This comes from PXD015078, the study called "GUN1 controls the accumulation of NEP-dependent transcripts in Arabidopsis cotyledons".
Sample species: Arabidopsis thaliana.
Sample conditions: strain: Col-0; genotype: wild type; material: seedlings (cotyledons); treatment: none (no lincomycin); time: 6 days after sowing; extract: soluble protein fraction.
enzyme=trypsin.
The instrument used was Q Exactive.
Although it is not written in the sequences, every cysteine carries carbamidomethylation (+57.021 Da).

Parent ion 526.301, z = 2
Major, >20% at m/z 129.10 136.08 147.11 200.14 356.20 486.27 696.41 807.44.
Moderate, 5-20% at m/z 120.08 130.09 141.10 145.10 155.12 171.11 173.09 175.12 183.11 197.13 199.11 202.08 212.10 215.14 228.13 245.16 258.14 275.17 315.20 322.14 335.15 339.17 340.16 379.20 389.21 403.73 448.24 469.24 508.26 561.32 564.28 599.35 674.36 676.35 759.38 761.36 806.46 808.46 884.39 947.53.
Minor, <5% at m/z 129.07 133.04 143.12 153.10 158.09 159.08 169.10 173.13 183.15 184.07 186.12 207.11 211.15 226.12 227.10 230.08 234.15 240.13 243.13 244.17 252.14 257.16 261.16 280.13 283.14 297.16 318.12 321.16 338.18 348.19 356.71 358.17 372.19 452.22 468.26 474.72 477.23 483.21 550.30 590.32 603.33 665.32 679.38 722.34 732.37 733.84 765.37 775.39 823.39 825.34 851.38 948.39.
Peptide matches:
- NLQPLPNQK [99%]
Mods: none
Share of listed intensity explained: 50%
Cleavages seen: 7 of 8
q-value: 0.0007
Precursor neutral mass: 1050.587 Da
Labelled peaks: 486.27 y4+, 200.14 a2+, 696.41 y6+, 129.10 y1-H2O+, 356.20 b3+, 147.11 y1+, 807.44 y7-NH3+, 228.13 b2+, 469.24 y4-NH3+, 340.16 int(PNQ), 130.09 y1-NH3+, 212.10 int(PN), 339.17 b3-NH3+, 258.14 y2-NH3+, 599.35 y5+, 275.17 y2+, 389.21 y3+, 468.26 y4-H2O+, 183.15 int(PL-CO), 211.15 int(PL), 679.38 y6-NH3+, 338.18 b3-H2O+, 257.16 y2-H2O+, 372.19 y3-NH3+, 226.12 int(QP)